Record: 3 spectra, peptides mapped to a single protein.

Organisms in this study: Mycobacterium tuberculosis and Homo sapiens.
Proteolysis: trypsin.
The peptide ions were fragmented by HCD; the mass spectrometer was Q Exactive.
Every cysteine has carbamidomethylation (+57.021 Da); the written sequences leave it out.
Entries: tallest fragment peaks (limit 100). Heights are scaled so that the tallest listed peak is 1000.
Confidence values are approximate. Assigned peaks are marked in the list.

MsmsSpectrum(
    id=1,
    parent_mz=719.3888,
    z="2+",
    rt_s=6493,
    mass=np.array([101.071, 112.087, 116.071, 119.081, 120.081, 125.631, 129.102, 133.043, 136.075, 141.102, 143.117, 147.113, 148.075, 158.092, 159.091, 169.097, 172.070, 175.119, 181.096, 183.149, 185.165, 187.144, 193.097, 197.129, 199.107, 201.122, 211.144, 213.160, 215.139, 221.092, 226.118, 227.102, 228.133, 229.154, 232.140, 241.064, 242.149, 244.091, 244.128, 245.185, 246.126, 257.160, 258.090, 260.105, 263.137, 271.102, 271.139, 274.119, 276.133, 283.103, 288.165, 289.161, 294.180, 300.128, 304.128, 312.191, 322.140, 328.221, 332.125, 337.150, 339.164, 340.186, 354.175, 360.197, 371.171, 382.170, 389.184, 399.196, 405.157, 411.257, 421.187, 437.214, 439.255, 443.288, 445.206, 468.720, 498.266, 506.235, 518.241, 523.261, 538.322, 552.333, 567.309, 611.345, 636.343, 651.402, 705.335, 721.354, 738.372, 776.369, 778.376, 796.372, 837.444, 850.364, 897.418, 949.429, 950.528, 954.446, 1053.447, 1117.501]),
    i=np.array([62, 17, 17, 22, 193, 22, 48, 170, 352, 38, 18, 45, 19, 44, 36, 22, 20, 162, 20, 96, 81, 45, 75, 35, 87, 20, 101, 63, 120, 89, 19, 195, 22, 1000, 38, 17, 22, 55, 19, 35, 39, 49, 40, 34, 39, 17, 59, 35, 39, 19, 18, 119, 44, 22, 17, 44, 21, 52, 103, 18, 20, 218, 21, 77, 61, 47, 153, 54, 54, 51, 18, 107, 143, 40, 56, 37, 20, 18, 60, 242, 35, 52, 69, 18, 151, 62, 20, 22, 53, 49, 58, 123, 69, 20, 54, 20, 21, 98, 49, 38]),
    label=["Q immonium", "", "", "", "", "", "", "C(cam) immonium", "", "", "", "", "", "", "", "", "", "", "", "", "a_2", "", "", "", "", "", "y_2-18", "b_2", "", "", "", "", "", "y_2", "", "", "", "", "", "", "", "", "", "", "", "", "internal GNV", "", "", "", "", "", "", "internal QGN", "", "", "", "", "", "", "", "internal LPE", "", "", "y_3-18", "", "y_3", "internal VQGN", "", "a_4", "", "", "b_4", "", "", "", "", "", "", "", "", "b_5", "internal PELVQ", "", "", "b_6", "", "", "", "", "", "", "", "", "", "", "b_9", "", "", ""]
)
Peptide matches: {"VLPELVQGNVCPL": 0.99}

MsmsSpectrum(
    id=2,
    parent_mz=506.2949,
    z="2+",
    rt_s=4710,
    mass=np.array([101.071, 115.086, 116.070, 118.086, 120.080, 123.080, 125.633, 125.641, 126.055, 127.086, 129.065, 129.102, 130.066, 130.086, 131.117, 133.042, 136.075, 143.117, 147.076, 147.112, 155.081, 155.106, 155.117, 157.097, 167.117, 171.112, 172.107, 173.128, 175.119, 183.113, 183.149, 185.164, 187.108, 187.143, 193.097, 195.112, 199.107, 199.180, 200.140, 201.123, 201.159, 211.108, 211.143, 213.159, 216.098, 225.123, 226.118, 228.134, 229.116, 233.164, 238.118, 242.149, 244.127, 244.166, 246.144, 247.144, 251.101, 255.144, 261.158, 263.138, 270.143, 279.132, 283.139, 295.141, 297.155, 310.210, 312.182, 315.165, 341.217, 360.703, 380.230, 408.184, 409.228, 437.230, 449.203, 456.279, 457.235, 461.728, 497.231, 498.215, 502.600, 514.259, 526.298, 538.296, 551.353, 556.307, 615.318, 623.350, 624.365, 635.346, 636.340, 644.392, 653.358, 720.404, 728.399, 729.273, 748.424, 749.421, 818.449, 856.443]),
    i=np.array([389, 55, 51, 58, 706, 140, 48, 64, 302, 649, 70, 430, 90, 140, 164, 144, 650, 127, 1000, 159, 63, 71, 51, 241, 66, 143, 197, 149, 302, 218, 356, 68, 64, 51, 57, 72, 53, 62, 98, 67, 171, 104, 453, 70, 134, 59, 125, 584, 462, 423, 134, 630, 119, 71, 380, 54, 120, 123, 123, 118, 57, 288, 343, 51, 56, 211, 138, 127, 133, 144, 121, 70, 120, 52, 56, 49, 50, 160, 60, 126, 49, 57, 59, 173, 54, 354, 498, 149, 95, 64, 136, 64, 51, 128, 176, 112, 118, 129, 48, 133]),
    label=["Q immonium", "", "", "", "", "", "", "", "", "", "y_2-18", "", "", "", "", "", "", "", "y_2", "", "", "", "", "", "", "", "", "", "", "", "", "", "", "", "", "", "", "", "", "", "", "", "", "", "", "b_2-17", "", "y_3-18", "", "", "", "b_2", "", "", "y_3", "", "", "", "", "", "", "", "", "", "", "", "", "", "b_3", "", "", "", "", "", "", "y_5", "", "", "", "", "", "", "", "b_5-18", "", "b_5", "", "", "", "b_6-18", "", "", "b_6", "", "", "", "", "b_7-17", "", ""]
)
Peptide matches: {"LQVNTPLVGA": 0.99}

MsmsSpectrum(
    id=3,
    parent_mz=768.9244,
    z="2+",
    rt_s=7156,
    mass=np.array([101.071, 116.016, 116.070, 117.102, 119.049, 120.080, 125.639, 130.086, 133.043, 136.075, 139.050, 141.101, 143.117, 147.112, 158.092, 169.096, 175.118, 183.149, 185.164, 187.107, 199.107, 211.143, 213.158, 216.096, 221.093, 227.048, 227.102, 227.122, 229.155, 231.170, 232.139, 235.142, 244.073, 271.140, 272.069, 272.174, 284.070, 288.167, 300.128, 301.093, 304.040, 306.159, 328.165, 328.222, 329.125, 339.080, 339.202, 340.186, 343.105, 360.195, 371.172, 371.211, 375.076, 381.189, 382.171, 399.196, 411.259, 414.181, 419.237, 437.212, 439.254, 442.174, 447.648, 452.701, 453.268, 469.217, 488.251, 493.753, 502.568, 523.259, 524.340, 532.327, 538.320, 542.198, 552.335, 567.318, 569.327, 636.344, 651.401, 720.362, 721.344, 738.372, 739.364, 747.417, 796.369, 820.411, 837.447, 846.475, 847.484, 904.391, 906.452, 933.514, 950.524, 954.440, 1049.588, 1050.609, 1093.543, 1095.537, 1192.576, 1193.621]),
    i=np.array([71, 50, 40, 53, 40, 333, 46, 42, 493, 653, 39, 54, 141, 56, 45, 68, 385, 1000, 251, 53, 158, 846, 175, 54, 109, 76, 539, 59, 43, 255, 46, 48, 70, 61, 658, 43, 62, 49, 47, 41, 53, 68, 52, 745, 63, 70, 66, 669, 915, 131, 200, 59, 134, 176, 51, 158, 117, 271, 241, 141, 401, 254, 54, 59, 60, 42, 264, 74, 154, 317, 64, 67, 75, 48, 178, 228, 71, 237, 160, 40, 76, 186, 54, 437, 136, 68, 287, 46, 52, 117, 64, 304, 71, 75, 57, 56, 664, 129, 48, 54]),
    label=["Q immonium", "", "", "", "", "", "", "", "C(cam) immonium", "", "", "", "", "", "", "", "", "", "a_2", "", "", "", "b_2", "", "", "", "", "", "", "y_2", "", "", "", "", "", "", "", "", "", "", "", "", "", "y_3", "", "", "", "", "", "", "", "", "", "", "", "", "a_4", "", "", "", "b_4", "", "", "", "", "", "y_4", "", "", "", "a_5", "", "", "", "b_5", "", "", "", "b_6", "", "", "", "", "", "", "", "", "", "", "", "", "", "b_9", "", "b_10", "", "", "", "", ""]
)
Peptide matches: {"VLPELVQGNVCPLV": 0.99}

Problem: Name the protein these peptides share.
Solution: BPI fold-containing family A member 1 (BPIFA1, Q9NP55, Homo sapiens).

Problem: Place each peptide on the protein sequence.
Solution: LQVNTPLVGA (139-148), VLPELVQGNVCPL (214-226), VLPELVQGNVCPLV (214-227).

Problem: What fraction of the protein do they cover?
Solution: A total of 24 of 256 residues (9%).